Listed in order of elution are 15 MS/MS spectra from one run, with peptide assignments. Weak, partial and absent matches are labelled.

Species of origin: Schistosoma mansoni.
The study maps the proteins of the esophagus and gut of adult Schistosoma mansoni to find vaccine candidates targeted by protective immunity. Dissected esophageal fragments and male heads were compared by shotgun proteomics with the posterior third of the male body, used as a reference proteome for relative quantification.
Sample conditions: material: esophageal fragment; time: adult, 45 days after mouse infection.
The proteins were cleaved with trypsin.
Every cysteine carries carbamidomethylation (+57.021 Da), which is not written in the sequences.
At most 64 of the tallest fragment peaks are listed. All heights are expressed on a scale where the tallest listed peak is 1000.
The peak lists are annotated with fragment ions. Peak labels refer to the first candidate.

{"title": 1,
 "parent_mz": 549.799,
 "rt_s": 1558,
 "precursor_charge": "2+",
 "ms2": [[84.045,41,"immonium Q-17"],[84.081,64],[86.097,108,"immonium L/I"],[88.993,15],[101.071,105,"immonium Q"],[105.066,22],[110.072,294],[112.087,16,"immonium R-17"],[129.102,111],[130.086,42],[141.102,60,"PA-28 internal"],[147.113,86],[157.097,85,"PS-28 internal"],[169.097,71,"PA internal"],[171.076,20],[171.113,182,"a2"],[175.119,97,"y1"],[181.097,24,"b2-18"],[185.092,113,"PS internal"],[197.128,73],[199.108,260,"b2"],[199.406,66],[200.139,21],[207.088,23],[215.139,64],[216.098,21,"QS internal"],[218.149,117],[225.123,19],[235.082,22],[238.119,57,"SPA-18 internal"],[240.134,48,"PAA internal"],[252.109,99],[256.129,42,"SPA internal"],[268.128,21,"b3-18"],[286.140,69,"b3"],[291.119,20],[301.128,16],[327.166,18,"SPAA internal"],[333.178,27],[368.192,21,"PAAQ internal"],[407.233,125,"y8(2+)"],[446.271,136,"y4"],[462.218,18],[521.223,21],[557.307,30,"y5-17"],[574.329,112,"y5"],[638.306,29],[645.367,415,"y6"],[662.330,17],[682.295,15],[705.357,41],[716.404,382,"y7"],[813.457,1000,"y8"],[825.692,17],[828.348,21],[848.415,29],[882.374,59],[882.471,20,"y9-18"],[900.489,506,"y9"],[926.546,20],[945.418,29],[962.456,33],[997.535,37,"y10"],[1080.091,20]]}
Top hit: TPSPAAQSALR, probability 99%
Calculated monoisotopic mass: 1097.5829 Da
Cleavages seen: 8 of 10
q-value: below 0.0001
Apparently also in the isolation window: HNWTVEDAK/2 at m/z 550.26, with 147.11 -> y1, 218.15 -> y2, 252.11 -> b2, 333.18 -> y3, 462.22 -> y4, 638.31 -> b5, 662.33 -> y6, 848.42 -> y7, 882.37 -> b7, 962.46 -> y8

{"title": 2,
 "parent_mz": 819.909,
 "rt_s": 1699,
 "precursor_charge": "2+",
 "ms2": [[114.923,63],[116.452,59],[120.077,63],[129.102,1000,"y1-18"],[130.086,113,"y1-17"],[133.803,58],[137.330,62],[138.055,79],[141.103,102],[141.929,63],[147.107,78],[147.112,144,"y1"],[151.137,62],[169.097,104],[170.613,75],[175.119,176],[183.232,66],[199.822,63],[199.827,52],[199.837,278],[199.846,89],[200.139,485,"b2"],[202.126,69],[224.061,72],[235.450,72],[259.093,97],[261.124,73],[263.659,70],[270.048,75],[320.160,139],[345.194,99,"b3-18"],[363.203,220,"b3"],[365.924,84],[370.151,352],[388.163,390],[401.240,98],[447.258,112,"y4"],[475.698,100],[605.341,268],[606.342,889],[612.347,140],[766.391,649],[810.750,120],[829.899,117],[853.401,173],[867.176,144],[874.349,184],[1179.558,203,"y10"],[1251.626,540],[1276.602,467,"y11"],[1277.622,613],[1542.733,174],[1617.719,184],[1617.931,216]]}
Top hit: AKYPAFEQQETAQK, probability 90%
Calculated monoisotopic mass: 1637.8049 Da
Cleavages seen: 5 of 13
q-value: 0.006

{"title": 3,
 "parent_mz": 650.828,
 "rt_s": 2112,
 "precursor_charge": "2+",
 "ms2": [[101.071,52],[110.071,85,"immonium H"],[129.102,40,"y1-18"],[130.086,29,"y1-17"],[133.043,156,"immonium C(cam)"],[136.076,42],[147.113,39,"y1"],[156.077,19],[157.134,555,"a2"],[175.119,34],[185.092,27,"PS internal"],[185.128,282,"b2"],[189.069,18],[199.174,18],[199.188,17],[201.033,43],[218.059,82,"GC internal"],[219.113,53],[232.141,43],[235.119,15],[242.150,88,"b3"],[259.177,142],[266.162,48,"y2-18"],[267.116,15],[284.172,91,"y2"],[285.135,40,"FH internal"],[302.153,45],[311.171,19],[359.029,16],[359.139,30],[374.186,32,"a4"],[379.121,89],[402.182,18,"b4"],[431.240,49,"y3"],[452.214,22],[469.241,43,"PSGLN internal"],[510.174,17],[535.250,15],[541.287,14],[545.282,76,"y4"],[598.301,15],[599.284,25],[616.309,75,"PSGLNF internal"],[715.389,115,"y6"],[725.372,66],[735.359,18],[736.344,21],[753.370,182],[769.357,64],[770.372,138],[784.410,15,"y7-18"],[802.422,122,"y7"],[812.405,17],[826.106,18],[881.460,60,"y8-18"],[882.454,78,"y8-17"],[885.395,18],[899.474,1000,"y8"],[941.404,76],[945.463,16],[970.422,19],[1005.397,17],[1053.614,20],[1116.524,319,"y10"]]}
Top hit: AIGCPSGLNFHK, probability 99%
Calculated monoisotopic mass: 1299.6394 Da
Cleavages seen: 9 of 11
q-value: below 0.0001

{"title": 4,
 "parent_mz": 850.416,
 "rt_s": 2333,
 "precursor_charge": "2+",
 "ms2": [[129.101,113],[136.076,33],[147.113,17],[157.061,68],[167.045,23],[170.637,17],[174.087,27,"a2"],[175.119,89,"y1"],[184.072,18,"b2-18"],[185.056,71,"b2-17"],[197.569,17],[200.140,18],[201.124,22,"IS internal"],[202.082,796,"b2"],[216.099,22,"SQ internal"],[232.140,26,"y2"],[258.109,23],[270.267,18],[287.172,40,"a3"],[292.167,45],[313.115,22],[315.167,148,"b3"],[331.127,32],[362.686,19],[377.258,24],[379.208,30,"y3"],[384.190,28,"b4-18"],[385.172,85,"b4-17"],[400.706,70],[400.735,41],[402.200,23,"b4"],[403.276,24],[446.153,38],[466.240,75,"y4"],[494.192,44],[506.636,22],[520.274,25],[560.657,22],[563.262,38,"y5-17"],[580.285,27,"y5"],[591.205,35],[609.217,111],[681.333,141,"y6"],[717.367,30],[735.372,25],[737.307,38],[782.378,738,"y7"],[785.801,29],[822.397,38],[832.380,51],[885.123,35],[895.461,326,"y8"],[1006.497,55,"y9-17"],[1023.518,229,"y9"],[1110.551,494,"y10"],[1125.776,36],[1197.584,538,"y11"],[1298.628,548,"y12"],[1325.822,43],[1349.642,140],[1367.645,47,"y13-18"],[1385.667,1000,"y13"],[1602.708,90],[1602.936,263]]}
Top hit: SNISTSSQITTNSFGR, probability 99%
Calculated monoisotopic mass: 1698.8173 Da
Cleavages seen: 14 of 15
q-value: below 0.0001

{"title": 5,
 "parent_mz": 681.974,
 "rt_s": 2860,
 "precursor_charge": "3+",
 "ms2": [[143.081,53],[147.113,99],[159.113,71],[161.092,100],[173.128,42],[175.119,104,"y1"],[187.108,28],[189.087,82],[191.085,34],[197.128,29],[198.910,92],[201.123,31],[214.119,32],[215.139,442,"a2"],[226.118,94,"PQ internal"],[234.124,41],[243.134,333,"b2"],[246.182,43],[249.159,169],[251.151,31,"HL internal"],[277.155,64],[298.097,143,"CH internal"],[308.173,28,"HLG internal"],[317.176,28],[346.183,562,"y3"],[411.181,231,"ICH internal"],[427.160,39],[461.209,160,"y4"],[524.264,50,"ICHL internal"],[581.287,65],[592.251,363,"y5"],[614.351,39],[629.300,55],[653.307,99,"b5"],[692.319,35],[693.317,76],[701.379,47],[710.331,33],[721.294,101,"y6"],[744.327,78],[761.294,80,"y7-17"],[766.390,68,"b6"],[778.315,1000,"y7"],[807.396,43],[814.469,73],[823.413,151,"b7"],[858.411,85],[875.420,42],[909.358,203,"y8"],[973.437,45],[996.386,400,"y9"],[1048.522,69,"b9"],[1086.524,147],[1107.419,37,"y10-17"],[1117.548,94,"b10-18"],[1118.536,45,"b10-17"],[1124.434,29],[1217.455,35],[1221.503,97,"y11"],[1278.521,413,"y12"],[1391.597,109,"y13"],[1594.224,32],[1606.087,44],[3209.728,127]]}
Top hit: LEICHLGPQSMGEMDGNR, probability 99%
Calculated monoisotopic mass: 2042.8972 Da
Cleavages seen: 12 of 17
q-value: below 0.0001

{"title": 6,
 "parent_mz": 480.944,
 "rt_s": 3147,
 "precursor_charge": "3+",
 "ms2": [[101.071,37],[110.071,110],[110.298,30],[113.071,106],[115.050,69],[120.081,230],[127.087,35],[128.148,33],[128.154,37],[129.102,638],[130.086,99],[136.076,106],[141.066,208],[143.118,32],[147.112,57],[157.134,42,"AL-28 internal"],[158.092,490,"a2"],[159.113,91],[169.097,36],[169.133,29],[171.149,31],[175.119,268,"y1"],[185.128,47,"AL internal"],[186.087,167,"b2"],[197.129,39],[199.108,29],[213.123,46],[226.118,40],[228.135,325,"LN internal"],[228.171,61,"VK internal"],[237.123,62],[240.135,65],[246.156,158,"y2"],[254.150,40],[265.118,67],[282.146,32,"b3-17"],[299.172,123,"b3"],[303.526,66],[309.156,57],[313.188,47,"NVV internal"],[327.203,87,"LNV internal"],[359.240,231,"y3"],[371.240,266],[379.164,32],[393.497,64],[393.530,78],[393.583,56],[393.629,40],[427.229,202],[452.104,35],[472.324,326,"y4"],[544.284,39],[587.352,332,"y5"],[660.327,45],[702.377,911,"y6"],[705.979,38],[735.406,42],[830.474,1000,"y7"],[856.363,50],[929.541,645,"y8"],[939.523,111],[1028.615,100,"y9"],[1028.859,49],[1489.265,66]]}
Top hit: NALNVVKDDLLAR, probability 99%
Calculated monoisotopic mass: 1439.8096 Da
Cleavages seen: 11 of 12
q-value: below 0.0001

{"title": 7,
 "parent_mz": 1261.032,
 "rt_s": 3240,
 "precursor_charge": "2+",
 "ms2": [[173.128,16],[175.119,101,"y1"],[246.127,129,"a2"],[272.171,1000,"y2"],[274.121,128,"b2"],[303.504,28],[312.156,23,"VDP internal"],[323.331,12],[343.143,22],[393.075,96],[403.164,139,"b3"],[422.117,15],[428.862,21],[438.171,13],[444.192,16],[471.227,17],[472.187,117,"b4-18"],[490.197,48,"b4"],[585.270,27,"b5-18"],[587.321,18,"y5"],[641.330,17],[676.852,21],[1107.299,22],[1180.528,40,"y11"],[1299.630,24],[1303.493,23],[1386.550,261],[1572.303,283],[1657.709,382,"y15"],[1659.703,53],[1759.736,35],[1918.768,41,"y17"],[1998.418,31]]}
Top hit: CLESICTPGYCGYGGVCTVDPR, probability 90%
Calculated monoisotopic mass: 2520.0542 Da
Cleavages seen: 9 of 21
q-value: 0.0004

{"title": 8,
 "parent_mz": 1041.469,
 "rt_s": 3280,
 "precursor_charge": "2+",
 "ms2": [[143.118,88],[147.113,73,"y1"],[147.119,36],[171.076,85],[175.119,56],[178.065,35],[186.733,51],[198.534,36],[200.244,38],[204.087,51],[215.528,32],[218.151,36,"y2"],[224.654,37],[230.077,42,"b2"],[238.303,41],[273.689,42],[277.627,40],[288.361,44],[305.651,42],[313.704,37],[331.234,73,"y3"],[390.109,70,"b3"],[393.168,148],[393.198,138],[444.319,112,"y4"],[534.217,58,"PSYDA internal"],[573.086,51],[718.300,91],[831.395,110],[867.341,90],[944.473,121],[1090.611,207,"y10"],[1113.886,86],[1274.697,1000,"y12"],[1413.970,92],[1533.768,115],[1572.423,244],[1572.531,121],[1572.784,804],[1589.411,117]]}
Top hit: DNCCSGNPSPSYDAIILAK, probability 90%
Calculated monoisotopic mass: 2080.9194 Da
Cleavages seen: 8 of 18
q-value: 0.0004

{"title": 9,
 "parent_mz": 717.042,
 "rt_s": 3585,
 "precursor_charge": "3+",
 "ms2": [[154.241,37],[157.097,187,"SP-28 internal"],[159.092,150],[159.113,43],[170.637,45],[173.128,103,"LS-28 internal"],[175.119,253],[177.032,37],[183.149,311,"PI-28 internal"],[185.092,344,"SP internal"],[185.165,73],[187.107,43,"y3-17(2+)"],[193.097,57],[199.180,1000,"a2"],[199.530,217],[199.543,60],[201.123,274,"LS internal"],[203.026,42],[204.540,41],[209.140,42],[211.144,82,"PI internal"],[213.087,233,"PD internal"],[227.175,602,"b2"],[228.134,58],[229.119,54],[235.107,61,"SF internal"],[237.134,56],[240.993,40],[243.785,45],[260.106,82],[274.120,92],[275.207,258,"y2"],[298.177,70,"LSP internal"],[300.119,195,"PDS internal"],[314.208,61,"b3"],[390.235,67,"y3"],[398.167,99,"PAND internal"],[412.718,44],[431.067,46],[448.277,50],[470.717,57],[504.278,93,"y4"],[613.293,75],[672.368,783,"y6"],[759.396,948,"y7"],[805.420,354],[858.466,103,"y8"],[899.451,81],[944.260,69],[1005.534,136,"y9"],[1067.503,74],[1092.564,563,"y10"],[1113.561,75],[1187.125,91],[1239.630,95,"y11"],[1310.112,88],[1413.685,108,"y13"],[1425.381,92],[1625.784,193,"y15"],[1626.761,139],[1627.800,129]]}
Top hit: LLSPIPDSSFSFVSPANDKK, probability 99%
Calculated monoisotopic mass: 2148.1103 Da
Cleavages seen: 13 of 19
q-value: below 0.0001

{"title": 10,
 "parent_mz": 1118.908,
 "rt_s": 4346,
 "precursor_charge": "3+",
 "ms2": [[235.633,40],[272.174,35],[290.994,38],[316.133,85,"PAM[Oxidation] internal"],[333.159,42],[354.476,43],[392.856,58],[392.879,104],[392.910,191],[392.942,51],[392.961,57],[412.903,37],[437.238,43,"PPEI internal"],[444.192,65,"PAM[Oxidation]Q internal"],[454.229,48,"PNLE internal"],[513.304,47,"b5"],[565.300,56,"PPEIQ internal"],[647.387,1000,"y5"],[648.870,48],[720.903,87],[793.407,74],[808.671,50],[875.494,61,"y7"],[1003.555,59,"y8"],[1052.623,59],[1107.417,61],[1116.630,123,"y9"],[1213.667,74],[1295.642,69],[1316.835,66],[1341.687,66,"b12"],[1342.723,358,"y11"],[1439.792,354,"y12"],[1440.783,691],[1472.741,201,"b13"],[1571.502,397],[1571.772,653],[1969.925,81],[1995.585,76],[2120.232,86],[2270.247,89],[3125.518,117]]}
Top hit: KLVGDPNLEFVEMPAM[Oxidation]QPPEIQIDPYLVR, probability 90%
Calculated monoisotopic mass: 3353.7040 Da
Cleavages seen: 9 of 28
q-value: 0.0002

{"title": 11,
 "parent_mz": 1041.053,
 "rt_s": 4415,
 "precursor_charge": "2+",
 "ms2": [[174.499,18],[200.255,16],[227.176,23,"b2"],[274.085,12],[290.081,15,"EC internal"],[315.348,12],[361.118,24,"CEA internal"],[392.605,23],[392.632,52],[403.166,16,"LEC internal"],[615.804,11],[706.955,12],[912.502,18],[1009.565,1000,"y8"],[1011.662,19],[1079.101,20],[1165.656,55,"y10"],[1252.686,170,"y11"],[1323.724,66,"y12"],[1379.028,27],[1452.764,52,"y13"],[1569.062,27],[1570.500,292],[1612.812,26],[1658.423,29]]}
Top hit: LILECEASGVPPPMIIWR, probability 90%
Calculated monoisotopic mass: 2080.0849 Da
Cleavages seen: 6 of 17
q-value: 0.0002

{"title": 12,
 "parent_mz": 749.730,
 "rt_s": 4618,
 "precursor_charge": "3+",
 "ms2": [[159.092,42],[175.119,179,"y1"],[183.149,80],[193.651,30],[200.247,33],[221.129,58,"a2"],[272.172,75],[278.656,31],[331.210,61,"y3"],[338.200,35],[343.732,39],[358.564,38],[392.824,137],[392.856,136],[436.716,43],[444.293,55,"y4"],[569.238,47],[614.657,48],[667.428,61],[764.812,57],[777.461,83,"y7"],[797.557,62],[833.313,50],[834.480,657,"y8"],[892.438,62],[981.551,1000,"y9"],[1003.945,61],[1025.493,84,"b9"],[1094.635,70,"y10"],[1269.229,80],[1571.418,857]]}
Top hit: TFKLDYGAEQIFGGYLLGVR, probability 90%
Calculated monoisotopic mass: 2246.1736 Da
Cleavages seen: 8 of 19
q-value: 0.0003

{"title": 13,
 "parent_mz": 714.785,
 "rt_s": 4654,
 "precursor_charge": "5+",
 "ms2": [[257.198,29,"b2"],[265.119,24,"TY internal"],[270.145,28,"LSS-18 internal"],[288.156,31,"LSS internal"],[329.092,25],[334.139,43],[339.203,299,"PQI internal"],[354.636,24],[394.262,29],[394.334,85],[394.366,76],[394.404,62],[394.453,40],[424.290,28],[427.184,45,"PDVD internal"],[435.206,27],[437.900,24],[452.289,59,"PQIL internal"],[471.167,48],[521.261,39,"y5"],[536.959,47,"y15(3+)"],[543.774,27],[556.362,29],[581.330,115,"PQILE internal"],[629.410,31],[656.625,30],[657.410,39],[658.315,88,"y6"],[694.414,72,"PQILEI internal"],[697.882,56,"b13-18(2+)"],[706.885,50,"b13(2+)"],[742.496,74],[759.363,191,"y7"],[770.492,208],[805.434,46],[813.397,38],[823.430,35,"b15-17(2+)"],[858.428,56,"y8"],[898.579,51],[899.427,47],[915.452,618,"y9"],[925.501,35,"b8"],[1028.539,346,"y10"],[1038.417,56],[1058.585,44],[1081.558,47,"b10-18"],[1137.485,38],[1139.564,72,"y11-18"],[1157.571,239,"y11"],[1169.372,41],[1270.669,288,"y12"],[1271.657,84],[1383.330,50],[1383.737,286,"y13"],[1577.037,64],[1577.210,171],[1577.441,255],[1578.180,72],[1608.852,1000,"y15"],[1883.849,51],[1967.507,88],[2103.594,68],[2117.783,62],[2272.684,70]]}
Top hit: KKPDVDELSSVLTYSSIVPQILEIGVTHEASSK, probability 90%
Calculated monoisotopic mass: 3568.8876 Da
Cleavages seen: 13 of 32
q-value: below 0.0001

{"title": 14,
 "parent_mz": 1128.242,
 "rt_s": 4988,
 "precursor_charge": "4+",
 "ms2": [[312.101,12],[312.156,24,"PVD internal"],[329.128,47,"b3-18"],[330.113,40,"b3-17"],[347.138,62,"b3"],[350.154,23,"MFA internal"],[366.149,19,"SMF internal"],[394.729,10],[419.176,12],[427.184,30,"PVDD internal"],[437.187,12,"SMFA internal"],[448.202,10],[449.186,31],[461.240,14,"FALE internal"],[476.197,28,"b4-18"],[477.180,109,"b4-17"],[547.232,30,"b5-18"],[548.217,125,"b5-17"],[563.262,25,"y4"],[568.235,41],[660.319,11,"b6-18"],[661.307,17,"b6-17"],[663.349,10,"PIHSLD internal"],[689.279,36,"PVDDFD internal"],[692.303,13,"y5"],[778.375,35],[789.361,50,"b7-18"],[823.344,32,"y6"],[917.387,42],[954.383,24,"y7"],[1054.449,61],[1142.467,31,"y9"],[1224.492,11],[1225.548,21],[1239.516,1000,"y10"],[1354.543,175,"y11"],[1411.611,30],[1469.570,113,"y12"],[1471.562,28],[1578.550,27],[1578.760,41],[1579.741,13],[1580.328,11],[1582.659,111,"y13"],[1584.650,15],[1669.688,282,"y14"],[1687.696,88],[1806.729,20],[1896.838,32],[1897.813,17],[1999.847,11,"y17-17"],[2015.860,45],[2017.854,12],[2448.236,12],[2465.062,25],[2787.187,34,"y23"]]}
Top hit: QSMFALEPVDDFDLDHWGNFEPIHSLDDPSTMMEQMER, probability 90%
Calculated monoisotopic mass: 4508.9334 Da
Cleavages seen: 12 of 37
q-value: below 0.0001

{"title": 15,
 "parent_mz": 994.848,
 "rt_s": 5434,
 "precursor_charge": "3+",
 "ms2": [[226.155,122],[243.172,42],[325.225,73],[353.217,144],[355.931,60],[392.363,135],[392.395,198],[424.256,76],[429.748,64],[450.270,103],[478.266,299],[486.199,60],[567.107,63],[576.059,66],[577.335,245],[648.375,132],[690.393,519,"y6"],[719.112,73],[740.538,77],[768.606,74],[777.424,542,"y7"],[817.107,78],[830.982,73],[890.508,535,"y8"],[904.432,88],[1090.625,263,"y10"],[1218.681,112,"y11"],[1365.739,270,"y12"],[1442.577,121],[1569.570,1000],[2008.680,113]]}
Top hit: LTMQQAMSQAQQSAIFQSLLSPFIGTR, probability 60%